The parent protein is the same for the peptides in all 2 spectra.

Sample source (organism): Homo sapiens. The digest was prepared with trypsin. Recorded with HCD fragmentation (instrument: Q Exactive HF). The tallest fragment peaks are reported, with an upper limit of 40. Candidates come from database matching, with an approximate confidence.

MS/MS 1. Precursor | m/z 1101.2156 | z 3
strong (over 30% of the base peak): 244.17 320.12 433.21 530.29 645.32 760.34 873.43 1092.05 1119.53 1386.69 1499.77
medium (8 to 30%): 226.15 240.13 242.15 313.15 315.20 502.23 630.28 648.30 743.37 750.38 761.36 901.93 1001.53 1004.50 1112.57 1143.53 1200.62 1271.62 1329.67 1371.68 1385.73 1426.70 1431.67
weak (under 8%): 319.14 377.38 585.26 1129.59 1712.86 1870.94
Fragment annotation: y2 at 244.17 | y3 at 315.20 | y5 at 530.29 | y6 at 645.32 | y7 at 760.34 | y8 at 873.43 | y9 at 1001.53 | y10 at 1129.59 | y11 at 1200.62 | y12 at 1329.67 | y13 at 1386.69 | y14 at 1499.77 | y14²⁺ at 750.38 | y18 at 1870.94 | y21²⁺ at 1092.05 | b3 at 320.12 | b4 at 433.21 | b6 at 648.30 | b9 at 1004.50 | b10 at 1119.53 | b13 at 1431.67 | b17²⁺ at 901.93 | y2-H2O at 226.15 | y10-NH3 at 1112.57 | y27-NH3²⁺ at 1426.70 | b6-H2O at 630.28 | b7-H2O at 743.37 | internal IQ at 242.15 | internal PSQ at 313.15 | internal PSQSAN at 585.26
Candidate: N(+0.98)GFIQSLKDDPSQSANVLGEAQKLN(+0.98)DSQAPK
Confidence: very strong
Alternatives: nothing close

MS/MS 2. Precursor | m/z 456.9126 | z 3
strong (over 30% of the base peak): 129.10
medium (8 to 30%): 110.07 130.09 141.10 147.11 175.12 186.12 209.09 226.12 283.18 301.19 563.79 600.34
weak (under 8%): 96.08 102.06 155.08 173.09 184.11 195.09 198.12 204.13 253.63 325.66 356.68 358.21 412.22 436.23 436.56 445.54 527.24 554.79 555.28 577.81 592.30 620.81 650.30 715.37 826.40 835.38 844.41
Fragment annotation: y1 at 147.11 | y2 at 204.13 | y3 at 301.19 | y6 at 600.34 | y7 at 715.37 | y8 at 844.41 | y11²⁺ at 563.79 | b8 at 826.40 | y1-H2O at 129.10 | y1-NH3 at 130.09 | y2-H2O at 186.12 | y3-H2O at 283.18 | y11-H2O²⁺ at 554.79 | y11-NH3²⁺ at 555.28 | b2-NH3 at 226.12 | internal PGKE at 412.22 | internal PGKED at 527.24 | imm E at 102.06
Candidate: NKPGKEDGNKPGK
Confidence: very strong
Alternatives: nothing close

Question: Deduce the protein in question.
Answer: Immunoglobulin G-binding protein A (spa, P38507, Staphylococcus aureus).

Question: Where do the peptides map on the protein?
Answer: NGFIQSLKDDPSQSANVLGEAQKLNDSQAPK (62-92), NKPGKEDGNKPGK (332-344).

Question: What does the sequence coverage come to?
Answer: 44 of 508 residues (9%).